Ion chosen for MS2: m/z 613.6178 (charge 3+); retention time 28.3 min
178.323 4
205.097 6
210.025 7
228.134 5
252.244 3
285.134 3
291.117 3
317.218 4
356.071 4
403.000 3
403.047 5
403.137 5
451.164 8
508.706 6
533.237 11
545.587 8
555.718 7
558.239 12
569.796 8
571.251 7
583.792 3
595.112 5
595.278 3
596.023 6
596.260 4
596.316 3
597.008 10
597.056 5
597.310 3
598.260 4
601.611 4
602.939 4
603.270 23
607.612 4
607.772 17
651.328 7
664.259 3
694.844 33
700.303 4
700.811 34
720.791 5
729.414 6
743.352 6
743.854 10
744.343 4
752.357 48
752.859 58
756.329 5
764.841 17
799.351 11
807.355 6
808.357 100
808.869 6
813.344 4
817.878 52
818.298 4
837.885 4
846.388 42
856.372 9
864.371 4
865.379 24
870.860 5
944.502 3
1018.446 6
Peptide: FGMDSYGHSQLPSDGLK, secure
Chemical formula: C80H119N21O27S; Precursor error: +0.6 ppm; Intensity explained: 43%; Cleavages seen: 9 of 16; Neutral mass: 1837.832 Da; Stretches of unproven order: G7-H8, S9-Q10, L11-D14, G15-K17
Assigned peaks:
317.218 y3
729.414 y7
944.502 y9
569.796 y11^2
651.328 y12^2
694.844 y13^2
752.357 y14^2
817.878 y15^2
545.587 y15^3
846.388 y16^2
205.097 b2
451.164 b4
555.718 b10^2
743.352 y14-H2O^2
808.869 y15-H2O^2
607.612 p-H2O^3
743.854 y14-H2O^2 isotope
752.859 y14^2 isotope

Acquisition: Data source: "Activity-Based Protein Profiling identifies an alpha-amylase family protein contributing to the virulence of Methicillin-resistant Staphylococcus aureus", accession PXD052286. organism=Staphylococcus aureus. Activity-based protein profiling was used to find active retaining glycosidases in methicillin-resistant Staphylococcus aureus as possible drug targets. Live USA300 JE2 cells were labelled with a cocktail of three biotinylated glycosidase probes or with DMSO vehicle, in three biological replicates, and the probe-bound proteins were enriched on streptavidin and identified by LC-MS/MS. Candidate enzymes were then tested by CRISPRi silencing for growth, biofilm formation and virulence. Recorded for this sample: strain: USA300 JE2; material: cells; medium: tryptic soy agar with 100 mM MgCl2; time: 24 h growth; extract: streptavidin enrichment of probe-labelled proteins. Proteolytic enzyme: trypsin. The fragmentation method was CID, and the measurements were made on LTQ Orbitrap.